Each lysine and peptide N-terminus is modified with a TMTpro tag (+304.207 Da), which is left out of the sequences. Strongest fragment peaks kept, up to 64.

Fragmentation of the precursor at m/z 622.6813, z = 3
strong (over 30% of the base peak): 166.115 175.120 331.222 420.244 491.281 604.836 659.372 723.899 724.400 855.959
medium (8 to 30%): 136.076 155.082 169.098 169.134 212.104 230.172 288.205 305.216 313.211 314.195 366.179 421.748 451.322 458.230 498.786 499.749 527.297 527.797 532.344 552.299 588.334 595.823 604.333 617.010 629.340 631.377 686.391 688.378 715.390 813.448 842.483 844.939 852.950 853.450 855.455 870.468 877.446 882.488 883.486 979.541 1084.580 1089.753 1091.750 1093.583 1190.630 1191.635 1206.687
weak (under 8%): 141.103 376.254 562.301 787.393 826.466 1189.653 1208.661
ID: DAPAPGGPGPVLSDRR
Probability: 99%
Chemical formula: C74[13C]7H133N23[15N]2O25
Theoretical neutral mass: 1865.0080 Da
Mass error: +7.5 ppm
Intensity explained: 74%
Bonds covered: 9 of 15
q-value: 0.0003
Taxon: Mus musculus
Measured neutral mass: 1865.022 Da
Order taken from the database: P5-G6, P8-G9, P10-D14
Labelled peaks:
ion	m/z
AP-CO internal	141.103
PG internal	155.082
y2^2+	166.115
AP internal	169.098
y1	175.120
PGG internal	212.104
intact tag	305.216
y2-H2O	313.211
y2-NH3	314.195
y2	331.222
PGGPG internal	366.179
b1	420.244
y7^2+	421.748
b2	491.281
y9^2+	498.786
y10^2+	527.297
y10^2+ iso1	527.797
b3	588.334
y12-NH3^2+	595.823
y12^2+	604.333
precursor-NH3^3+	617.010
y5-NH3	629.340
a4	631.377
b4	659.372
y14^2+	688.378
y15-NH3^2+	715.390
y15^2+	723.899
y15^2+ iso1	724.400
b6	813.448
y7	842.483
b7	870.468
y8-NH3	882.488
y8-NH3 iso1	883.486
y9-NH3	979.541
y11-NH3	1093.583
y12-H2O	1189.653
y12-NH3	1190.630
y12-NH3 iso1	1191.635

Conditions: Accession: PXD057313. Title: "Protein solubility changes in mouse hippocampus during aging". This sample is of Mus musculus origin. The study examines how protein solubility changes in the mouse hippocampus during aging, profiling soluble and insoluble protein fractions. Samples from different ages and fractions were labelled with 18-plex TMT, pooled, and fractionated by basic pH reverse phase chromatography, so each run holds all conditions. Conditions of this sample: run type: fraction series; material: hippocampus; fraction: 27. Digested with trypsin. Instrument used: Orbitrap Exploris 480. Fragmentation used: HCD.